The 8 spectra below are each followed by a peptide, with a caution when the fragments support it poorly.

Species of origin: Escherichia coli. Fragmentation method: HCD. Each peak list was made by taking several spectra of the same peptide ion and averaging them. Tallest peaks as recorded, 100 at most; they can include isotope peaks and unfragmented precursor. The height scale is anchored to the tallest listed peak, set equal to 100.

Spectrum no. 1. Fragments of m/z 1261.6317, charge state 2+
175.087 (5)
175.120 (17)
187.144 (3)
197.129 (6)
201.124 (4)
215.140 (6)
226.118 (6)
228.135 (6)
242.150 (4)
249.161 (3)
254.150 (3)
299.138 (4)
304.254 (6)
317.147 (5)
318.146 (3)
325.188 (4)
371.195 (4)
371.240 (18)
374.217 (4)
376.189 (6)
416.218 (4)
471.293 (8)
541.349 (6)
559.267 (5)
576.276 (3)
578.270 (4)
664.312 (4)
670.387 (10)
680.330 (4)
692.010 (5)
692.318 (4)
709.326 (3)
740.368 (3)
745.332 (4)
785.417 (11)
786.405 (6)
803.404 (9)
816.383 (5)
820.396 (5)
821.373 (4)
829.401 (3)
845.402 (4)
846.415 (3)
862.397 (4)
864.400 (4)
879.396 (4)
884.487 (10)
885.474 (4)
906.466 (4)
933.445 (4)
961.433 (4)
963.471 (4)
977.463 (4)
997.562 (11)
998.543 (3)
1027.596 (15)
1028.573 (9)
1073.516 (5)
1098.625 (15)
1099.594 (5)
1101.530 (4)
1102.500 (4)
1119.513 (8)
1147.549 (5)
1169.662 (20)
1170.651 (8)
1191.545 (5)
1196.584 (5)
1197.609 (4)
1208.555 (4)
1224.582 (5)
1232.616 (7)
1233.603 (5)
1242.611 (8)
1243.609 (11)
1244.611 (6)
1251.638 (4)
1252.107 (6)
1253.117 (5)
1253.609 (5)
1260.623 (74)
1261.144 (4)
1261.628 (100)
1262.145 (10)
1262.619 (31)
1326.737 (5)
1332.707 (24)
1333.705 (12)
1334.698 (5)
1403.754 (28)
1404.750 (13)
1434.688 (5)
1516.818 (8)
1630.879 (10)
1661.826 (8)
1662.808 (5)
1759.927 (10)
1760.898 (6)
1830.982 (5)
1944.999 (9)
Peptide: LFDW[Oxidation]GGAENLAYATLVDEGIPVR 99%
Modifications: oxidation on W4
Formula: C115H172N28O36
Protein match: 2-oxoglutarate dehydrogenase E1 component (sucA, P0AFG3)
What each peak is:
  175.120 y1
  371.240 y3
  541.349 y5
  670.387 y6
  785.417 y7
  884.487 y8
  997.562 y9
  1098.625 y10
  1169.662 y11
  1332.707 y12
  1403.754 y13
  1516.818 y14
  1630.879 y15
  1759.927 y16
  1830.982 y17
  1944.999 y19
  376.189 b3
  578.270 b4
  692.318 b6
  1119.513 b10
  1196.584 y22-17^2
  745.332 b7-18
  1102.500 b10-17
  664.312 a6
  1261.628 parent^2
  187.144 internal TL-28
  197.129 internal PV
  215.140 internal TL
  228.135 internal NL
  1170.651 y11 isotope
  1262.145 parent^2 isotope
  1333.705 y12 isotope
  1334.698 y12 2nd isotope
  1404.750 y13 isotope

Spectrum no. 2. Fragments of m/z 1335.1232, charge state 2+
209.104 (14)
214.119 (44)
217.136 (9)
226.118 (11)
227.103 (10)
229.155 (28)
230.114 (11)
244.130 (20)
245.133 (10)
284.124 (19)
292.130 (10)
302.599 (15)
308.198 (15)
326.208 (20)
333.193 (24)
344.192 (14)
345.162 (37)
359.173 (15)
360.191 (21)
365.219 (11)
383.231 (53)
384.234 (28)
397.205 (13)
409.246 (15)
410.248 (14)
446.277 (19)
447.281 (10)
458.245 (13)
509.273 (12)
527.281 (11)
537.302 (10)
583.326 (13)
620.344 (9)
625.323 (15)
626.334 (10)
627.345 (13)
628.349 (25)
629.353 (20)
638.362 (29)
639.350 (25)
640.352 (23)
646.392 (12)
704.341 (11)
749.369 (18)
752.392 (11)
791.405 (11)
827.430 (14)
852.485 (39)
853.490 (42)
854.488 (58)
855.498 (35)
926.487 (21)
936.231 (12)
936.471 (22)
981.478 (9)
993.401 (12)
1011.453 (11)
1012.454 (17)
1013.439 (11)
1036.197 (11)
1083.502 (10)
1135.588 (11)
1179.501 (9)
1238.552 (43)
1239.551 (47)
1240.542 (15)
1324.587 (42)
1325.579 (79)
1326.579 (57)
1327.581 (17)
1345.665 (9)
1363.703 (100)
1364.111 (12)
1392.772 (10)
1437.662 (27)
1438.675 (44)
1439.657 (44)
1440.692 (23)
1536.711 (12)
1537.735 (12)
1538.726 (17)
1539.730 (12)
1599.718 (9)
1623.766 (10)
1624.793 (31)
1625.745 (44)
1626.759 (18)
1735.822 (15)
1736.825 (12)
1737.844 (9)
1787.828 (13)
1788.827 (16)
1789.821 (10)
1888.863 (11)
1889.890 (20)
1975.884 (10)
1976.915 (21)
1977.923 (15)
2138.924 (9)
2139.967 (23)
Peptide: VNMLQYSTYSVISPEGC[Phospho]ASILWK 90%
Modifications: phosphorylation on C17
Formula: C117H182N27O38PS2
Protein match: Acetyl-coenzyme A carboxylase carboxyl transferase subunit alpha (accA, P0ABD5)
What each peak is:
  333.193 y2
  446.277 y3
  646.392 y5
  214.119 b2
  345.162 b3
  458.245 b4
  749.369 b6
  447.281 y3 isotope

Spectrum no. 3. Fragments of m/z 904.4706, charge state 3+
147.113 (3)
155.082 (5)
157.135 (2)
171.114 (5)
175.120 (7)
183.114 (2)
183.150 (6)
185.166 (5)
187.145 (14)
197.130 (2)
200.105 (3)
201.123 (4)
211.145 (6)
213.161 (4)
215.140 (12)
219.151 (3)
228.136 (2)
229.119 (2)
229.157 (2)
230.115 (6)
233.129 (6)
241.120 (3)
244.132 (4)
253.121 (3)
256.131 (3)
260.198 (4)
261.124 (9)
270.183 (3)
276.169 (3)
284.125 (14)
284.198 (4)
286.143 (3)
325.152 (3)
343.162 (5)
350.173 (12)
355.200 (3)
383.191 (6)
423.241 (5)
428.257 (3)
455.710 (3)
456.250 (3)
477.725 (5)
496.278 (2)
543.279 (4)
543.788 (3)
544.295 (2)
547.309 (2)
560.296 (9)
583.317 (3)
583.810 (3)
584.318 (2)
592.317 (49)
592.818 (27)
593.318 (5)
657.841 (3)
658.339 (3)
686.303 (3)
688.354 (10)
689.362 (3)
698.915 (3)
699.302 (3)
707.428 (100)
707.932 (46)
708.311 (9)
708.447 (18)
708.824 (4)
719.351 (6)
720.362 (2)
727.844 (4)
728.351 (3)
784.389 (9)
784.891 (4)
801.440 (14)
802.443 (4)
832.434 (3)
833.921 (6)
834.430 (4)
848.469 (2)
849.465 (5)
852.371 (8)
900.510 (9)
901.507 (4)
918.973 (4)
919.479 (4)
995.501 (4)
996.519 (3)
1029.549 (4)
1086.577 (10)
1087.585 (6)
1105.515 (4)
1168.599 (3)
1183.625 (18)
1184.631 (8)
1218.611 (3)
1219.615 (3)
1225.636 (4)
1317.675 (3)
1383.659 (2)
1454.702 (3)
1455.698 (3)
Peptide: LFASHSTIELPKGM[Oxidation]PGEVLQHFTR 55% / LFASH[Oxidation]STIELPKGMPGEVLQHFTR 25% / LFASHSTIELP[Oxidation]KGMPGEVLQHFTR 5%
Too few site-determining ions to place the modification firmly.
Protein match: ATP-dependent RNA helicase DeaD (deaD, P0A9P6)
What each peak is, assuming the first:
  175.120 y1
  276.169 y2
  423.241 y3
  560.296 y4
  688.354 y5
  801.440 y6
  900.510 y7
  1029.549 y8
  1086.577 y9
  543.788 y9^2
  1183.625 y10
  592.317 y10^2
  583.317 y10-18^2
  583.810 y10-17^2
  918.973 y16-18^2
  284.125 internal PGE
  286.143 internal GEV
  383.191 internal PGEV
  496.278 internal PGEVL
  544.295 y9^2 isotope
  584.318 y10-17^2 isotope
  592.818 y10^2 isotope
  593.318 y10^2 2nd isotope
  689.362 y5 isotope
  802.443 y6 isotope
  901.507 y7 isotope
  919.479 y16-18^2 isotope
  1087.585 y9 isotope
  1184.631 y10 isotope

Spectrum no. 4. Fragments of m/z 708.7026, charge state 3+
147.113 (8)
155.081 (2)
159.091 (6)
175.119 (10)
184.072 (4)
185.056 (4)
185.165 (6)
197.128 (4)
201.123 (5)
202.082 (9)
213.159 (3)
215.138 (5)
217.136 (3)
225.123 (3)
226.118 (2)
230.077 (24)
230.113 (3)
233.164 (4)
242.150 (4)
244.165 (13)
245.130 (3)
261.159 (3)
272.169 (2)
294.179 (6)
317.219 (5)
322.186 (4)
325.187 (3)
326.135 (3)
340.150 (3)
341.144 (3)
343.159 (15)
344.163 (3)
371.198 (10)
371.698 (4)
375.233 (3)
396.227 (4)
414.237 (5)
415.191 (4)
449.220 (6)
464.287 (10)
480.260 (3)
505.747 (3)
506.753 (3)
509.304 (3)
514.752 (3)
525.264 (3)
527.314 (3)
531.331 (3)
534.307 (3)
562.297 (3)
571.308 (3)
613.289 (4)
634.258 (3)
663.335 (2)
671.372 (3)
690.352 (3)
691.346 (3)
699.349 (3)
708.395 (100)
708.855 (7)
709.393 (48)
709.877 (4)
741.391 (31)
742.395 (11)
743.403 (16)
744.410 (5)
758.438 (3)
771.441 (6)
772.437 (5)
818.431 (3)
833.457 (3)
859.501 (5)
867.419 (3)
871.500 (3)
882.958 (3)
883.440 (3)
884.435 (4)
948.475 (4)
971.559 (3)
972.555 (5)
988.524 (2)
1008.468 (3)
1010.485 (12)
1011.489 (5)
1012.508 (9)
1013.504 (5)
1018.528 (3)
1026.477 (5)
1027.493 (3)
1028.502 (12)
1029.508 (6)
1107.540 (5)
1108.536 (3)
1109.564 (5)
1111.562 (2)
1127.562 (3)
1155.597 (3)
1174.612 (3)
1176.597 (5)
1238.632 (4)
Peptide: NDLQGATLAIV[Oxidation]PGDPDRVEK 99%
Modifications: oxidation on V11
Formula: C90H150N26O33
Protein match: Uridine phosphorylase (udp, P12758)
What each peak is:
  147.113 y1
  375.233 y3
  531.331 y4
  743.403 y6
  1012.508 y9
  506.753 y9^2
  1127.562 y10
  230.077 b2
  343.159 b3
  884.435 b9
  449.220 y8-18^2
  1109.564 y10-18
  818.431 y16-18^2
  882.958 y17-17^2
  326.135 b3-17
  867.419 b9-17
  202.082 a2
  230.113 internal GAT
  371.198 internal DRV
  344.163 b3 isotope
  744.410 y6 isotope
  1013.504 y9 isotope

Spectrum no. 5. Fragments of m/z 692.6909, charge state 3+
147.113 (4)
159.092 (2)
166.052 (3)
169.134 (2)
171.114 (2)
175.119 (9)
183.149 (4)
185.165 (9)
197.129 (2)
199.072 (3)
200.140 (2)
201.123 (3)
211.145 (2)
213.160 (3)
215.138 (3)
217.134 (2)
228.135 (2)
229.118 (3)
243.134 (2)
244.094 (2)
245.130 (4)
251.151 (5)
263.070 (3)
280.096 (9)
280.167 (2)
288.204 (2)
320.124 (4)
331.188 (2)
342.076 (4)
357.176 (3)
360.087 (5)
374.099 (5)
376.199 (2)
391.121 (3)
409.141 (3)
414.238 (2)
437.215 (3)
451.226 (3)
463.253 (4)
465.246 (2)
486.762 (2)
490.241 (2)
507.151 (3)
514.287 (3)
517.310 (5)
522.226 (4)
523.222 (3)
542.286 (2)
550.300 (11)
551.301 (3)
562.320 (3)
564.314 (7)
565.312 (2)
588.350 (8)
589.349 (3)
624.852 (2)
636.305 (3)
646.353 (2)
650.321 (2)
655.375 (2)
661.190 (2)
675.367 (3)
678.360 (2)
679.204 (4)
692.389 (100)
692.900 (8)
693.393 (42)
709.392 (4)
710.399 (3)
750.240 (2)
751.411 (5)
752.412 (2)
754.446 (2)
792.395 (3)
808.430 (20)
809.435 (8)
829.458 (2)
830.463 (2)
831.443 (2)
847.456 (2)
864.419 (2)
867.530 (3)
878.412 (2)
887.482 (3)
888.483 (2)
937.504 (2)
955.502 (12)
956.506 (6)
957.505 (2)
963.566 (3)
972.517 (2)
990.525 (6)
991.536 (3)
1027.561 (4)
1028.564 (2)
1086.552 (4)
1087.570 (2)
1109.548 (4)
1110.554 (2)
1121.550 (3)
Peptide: IHAEVPLSE[Methyl]MFGYATQLR 90% / IHAE[Methyl]VPLSEMFGYATQLR 5%
Too few site-determining ions to place the modification firmly.
Modifications: methylation on E9
Formula: C94H146N24O27S
Protein match: Elongation factor G (fusA, P0A6M8)
What each peak is, assuming the first:
  175.119 y1
  288.204 y2
  517.310 y4
  588.350 y5
  751.411 y6
  808.430 y7
  955.502 y8
  1086.552 y9
  251.151 b2
  451.226 b4
  550.300 b5
  990.525 b9
  937.504 y8-18
  829.458 b8-18
  972.517 b9-18
  486.762 b9-18^2
  414.238 internal ATQL
  437.215 internal HAEV
  551.301 b5 isotope
  589.349 y5 isotope
  752.412 y6 isotope
  809.435 y7 isotope
  830.463 b8-18 isotope
  956.506 y8 isotope
  957.505 y8 2nd isotope
  991.536 b9 isotope
  1087.570 y9 isotope

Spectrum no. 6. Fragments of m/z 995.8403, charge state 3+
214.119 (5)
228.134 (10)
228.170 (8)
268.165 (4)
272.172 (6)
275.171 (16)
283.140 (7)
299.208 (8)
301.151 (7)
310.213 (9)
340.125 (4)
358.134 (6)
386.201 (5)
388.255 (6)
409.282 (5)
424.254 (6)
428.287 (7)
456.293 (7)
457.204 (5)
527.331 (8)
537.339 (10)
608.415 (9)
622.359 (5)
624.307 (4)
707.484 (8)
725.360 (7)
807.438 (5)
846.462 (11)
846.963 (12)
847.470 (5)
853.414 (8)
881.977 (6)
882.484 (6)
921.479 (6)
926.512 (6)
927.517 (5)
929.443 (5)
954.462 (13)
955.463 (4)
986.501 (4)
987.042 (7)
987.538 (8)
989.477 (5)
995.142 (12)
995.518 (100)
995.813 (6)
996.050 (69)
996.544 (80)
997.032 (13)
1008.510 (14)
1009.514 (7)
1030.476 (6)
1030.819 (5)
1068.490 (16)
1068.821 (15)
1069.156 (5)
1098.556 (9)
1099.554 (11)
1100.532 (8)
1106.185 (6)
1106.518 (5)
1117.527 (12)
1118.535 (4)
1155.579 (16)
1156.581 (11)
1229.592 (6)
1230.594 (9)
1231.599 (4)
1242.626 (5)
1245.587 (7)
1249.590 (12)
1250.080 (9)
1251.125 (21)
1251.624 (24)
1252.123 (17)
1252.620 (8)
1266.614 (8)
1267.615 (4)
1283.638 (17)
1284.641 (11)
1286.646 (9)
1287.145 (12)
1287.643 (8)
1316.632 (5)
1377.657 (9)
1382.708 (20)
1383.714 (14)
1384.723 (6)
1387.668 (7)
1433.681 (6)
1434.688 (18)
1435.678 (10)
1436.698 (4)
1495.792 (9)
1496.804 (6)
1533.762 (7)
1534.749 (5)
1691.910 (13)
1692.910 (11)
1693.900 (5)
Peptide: VNSIAPSLILFNEHDDAEYRQQALNK 90%
Modifications: none
Formula: C131H205N37O43
Protein match: Dihydromonapterin reductase (folM, P0AFS3)
What each peak is:
  1251.125 y21^2
  1286.646 y22^2
  214.119 b2
  301.151 b3
  283.140 b3-18
  1251.624 y21^2 isotope
  1252.123 y21^2 2nd isotope
  1252.620 y21^2 3rd isotope
  1287.145 y22^2 isotope
  1287.643 y22^2 2nd isotope

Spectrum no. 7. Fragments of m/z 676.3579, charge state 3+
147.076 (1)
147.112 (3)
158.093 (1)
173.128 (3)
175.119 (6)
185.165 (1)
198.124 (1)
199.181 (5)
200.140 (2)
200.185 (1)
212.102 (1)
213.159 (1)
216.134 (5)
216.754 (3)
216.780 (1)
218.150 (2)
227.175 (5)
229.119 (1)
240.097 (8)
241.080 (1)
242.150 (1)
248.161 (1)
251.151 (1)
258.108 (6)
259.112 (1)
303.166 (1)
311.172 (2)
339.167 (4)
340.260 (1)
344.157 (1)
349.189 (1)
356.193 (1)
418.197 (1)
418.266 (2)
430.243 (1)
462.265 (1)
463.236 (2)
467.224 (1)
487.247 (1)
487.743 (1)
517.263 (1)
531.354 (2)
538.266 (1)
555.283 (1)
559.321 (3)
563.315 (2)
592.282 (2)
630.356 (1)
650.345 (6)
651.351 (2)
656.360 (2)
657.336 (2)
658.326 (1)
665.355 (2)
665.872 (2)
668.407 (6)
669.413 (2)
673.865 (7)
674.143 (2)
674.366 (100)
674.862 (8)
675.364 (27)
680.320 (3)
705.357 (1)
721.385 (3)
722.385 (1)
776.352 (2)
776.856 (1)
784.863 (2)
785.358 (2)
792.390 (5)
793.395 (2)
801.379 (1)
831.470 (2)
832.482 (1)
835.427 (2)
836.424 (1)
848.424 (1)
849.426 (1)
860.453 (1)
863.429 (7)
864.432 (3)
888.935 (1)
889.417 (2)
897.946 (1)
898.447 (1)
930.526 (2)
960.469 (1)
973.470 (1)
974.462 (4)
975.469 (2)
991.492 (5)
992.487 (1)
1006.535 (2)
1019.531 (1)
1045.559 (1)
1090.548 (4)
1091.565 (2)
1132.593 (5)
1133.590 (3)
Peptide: HSILTKEQVQASLENMAK 90%
Modifications: none
Formula: C86H147N25O29S
What each peak is:
  147.112 y1
  218.150 y2
  349.189 y3
  463.236 y4
  592.282 y5
  705.357 y6
  792.390 y7
  863.429 y8
  991.492 y9
  1090.548 y10
  200.140 y2-18
  973.470 y9-18
  974.462 y9-17
  487.247 y9-18^2
  1019.531 b9-17
  487.743 y9-18^2 isotope
  793.395 y7 isotope
  864.432 y8 isotope
  975.469 y9-17 isotope
  992.487 y9 isotope
  1091.565 y10 isotope

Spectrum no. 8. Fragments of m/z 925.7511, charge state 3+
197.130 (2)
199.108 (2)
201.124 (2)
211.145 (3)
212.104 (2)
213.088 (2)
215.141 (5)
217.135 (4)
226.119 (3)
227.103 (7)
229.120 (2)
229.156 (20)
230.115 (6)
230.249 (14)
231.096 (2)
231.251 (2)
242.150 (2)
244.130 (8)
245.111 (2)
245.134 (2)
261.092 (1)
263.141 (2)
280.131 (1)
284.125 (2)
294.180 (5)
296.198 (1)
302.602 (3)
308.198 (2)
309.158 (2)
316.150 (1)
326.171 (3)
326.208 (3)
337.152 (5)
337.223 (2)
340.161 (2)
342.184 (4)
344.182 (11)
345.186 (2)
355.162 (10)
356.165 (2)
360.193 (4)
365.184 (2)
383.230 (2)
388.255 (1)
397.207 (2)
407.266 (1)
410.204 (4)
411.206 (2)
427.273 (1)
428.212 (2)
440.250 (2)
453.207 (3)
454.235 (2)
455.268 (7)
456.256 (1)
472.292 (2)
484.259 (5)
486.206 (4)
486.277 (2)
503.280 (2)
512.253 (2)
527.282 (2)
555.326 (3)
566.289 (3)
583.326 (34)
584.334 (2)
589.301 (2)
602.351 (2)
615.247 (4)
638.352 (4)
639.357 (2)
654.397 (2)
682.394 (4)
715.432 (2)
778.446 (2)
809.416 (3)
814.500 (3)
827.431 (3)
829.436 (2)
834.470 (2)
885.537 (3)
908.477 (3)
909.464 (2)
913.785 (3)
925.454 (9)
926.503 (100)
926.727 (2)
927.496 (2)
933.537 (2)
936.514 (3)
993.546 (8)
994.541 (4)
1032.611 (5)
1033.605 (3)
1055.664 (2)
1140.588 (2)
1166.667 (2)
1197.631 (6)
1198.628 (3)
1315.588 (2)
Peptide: QVSGM[Oxidation]EY[Nitro]TLC[Carbamidomethyl]NSFGFGGTNGSLIFK 90%
Modifications: oxidation on M5, nitration on Y7 and carbamidomethylation on C10
Formula: C120H179N31O41S2
Protein match: 3-oxoacyl-[acyl-carrier-protein] synthase 2 (fabF, P0AAI5)
What each peak is:
  294.180 y2
  407.266 y3
  778.446 y7
  440.250 y8^2
  936.514 y9
  993.546 y10
  1197.631 y12
  1315.588 y24-17^2
  355.162 b4-17
  356.165 b4-17 isotope
  994.541 y10 isotope
  1198.628 y12 isotope